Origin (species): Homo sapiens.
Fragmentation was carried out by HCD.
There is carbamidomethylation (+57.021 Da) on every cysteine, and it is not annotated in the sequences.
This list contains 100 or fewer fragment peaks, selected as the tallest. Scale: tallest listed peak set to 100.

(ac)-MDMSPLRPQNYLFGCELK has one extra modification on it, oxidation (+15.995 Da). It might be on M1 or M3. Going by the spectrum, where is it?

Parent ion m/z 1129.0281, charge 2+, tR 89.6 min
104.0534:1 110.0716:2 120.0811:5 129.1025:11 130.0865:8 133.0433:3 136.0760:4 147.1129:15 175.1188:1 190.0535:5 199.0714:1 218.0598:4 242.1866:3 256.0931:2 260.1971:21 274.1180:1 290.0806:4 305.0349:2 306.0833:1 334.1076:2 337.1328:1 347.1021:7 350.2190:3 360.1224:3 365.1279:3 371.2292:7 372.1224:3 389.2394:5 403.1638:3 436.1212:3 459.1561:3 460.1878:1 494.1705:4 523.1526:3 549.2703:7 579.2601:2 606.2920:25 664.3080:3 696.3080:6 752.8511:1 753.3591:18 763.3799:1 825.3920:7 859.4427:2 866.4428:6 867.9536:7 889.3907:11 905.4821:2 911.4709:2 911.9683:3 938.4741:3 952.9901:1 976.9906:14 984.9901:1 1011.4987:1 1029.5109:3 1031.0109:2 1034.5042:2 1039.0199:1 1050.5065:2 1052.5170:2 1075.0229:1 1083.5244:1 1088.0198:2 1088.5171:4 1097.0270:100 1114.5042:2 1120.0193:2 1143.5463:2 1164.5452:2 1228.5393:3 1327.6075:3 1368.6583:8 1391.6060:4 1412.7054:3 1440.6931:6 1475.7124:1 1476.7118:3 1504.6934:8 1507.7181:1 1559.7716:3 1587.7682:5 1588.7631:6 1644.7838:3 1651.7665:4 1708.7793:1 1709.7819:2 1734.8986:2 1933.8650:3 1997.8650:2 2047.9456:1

The site that agrees with b1 at 190.0535, y16++ at 976.9906 and y17++ at 1034.5042 is M1 and not M3. Site = M1; peptide = (ac)-M(ox)DMSPLRPQNYLFGCELK.

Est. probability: 0.95
Marked peaks:
- immonium M, 104.0534
- immonium F, 120.0811
- y1-H2O, 129.1025
- y1-NH3, 130.0865
- immonium C(cam), 133.0433
- immonium Y, 136.0760
- y1, 147.1129
- b1, 190.0535
- internal GC, 218.0598
- y2-H2O, 242.1866
- y2, 260.1971
- internal CE, 290.0806
- internal DMS, 334.1076
- internal GCE, 347.1021
- internal FGC, 365.1279
- y3-H2O, 371.2292
- b3-CH4SO, 372.1224
- y3, 389.2394
- internal CEL, 403.1638
- b3, 436.1212
- b4-CH4SO, 459.1561
- internal GCEL, 460.1878
- internal FGCE, 494.1705
- b4, 523.1526
- y4, 549.2703
- y5, 606.2920
- b11++, 696.3080
- b12++, 752.8511
- y6, 753.3591
- internal PQNYLF, 763.3799
- b7-CH4SO, 825.3920
- y14-NH3++, 859.4427
- y7, 866.4428
- y14++, 867.9536
- b7, 889.3907
- y15++, 911.4709
- y15++ isotope, 911.9683
- y16++, 976.9906
- y8-H2O, 1011.4987
- y8, 1029.5109
- y17++, 1034.5042
- b9-CH4SO, 1050.5065
- prec-CH4SO++, 1097.0270
- b9, 1114.5042
- prec-H2O++, 1120.0193
- y9, 1143.5463
- b10-CH4SO, 1164.5452
- b10, 1228.5393
- b11-CH4SO, 1327.6075
- y11, 1368.6583
- b11, 1391.6060
- b12-CH4SO, 1440.6931
- b12, 1504.6934
- b13-CH4SO, 1587.7682
- b13-CH4SO isotope, 1588.7631
- b14-CH4SO, 1644.7838
- b13, 1651.7665
- b14, 1708.7793
- b14 isotope, 1709.7819
- y14, 1734.8986
- b16-CH4SO, 1933.8650
- b16, 1997.8650